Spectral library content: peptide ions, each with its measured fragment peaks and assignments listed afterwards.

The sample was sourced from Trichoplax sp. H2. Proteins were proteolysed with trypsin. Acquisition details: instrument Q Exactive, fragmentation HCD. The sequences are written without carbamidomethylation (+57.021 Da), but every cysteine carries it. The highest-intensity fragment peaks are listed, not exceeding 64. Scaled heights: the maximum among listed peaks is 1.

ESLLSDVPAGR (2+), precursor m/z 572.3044
84.045 | 0.05 = E-H2O immonium
84.081 | 0.11
86.060 | 0.05
86.092 | 0.04
86.097 | 1.00 = L/I immonium
86.505 | 0.02
96.754 | 0.06
97.423 | 0.02
120.081 | 0.06
128.072 | 0.02
129.102 | 0.09
129.679 | 0.02
130.086 | 0.02
145.097 | 0.21
147.113 | 0.05
157.021 | 0.02
158.824 | 0.03
171.114 | 0.03
173.092 | 0.10
175.119 | 0.09 = y1
197.128 | 0.03 = int. VP
199.071 | 0.09 = b2-H2O
199.179 | 0.04
215.138 | 0.04
217.081 | 0.05 = b2
228.134 | 0.09
254.822 | 0.03
261.156 | 0.04
293.558 | 0.02
312.154 | 0.09 = b3-H2O
330.166 | 0.03 = b3
372.188 | 0.04
387.868 | 0.08
393.248 | 0.03
400.230 | 0.19 = y4
499.297 | 0.12 = y5
501.279 | 0.09
502.891 | 0.03
517.260 | 0.04
520.829 | 0.04
563.354 | 0.14
614.338 | 0.04
616.340 | 0.10
701.360 | 0.31 = y7
721.840 | 0.03
771.372 | 0.03
791.827 | 0.03
814.444 | 0.04 = y8
Match confidence: almost certain, 99%

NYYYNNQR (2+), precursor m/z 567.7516
84.081 | 0.20
85.040 | 0.03
86.061 | 0.04
87.056 | 0.04 = a1
88.040 | 0.32
90.891 | 0.02
96.755 | 0.05
111.880 | 0.02
114.055 | 0.18
120.081 | 0.25
129.066 | 0.03
129.102 | 0.27
130.086 | 0.05
136.076 | 0.77 = Y immonium
143.081 | 0.03
146.060 | 0.10
147.112 | 0.10
157.097 | 0.04
158.092 | 0.03 = y1-NH3
159.075 | 0.03
161.091 | 0.03
171.076 | 0.04
175.119 | 0.12 = y1
187.071 | 0.03
189.087 | 0.15
191.082 | 0.04
205.096 | 0.04
213.085 | 0.03
229.081 | 0.14
231.029 | 0.03
233.092 | 0.24
241.398 | 0.03
244.165 | 0.04
250.094 | 0.04
250.118 | 1.00 = a2
275.208 | 0.05
276.098 | 0.05
278.114 | 0.21 = b2
284.123 | 0.03
299.138 | 0.14 = int. YY-CO
305.433 | 0.02
312.118 | 0.05
327.133 | 0.03 = int. YY
330.128 | 0.03
337.115 | 0.04
389.247 | 0.04
407.124 | 0.04
417.218 | 0.03 = y3
441.174 | 0.13 = b3
453.744 | 0.10
531.262 | 0.14 = y4
540.324 | 0.11
549.099 | 0.03
558.252 | 0.03
694.325 | 0.58 = y5
718.405 | 0.12
805.445 | 0.17
832.435 | 0.04
857.232 | 0.04
857.387 | 0.53 = y6
906.482 | 0.03
974.564 | 0.03
986.471 | 0.03
1030.444 | 0.04
Match confidence: almost certain, 99%